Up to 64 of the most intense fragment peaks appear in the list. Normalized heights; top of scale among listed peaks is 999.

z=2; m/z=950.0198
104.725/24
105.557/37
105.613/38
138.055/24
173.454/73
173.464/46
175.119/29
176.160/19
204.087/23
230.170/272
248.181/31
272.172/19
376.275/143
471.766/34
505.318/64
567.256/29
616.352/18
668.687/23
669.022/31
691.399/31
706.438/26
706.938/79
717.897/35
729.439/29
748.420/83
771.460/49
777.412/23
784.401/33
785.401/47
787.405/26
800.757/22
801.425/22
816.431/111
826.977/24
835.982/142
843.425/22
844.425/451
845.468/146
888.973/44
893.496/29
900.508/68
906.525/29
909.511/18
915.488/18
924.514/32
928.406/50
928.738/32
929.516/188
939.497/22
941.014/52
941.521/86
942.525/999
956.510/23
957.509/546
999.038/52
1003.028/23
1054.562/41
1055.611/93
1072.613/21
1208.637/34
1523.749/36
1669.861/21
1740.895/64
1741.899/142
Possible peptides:
1) (ac)-ADEEK(tmt)LPPGWEK(tmt) [firm]
Mods: acetylation on the N-terminus, a TMT 6/10/11-plex tag on K5 and a TMT 6/10/11-plex tag on K12; Calculated mass: 1898.0191 Da; Precursor mass error: +3.1 ppm; Intensity explained: 75%; Bond coverage: 11 of 11; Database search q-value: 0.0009; Neutral mass: 1898.025 Da; Stretches of unproven order: none
Identified fragments:
| m/z | ion |
|---|---|
| 230.170 | whole tag |
| 376.275 | y(1) |
| 471.766 | y(6) 2+ |
| 505.318 | y(2) |
| 567.256 | PPGWE internal |
| 616.352 | EEK(tmt) internal |
| 691.399 | y(3) |
| 706.938 | y(8) 2+ |
| 729.439 | EEK(tmt)L internal |
| 748.420 | y(4) |
| 771.460 | y(9) 2+ |
| 816.431 | a(5) |
| 826.977 | y(10)-H2O 2+ |
| 835.982 | y(10) 2+ |
| 844.425 | b(5) |
| 845.468 | y(5) |
| 893.496 | y(11) 2+ |
| 924.514 | y(6)-H2O |
| 929.516 | a(6) |
| 939.497 | b(6)-H2O |
| 941.014 | p-H2O 2+ |
| 941.521 | p-H2O 2+ isotope |
| 942.525 | y(6) |
| 957.509 | b(6) |
| 1054.562 | b(7) |
| 1055.611 | y(7) |
| 1208.637 | b(9) |
| 1523.749 | b(11) |

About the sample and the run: Sampled organism(s): Homo sapiens. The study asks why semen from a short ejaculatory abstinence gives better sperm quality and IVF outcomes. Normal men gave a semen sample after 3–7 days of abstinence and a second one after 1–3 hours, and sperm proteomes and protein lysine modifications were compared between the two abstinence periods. Sample details: material: sperm from semen; clinical group: normal. Digestion of the proteins employed trypsin. Acquired on Orbitrap Fusion with HCD.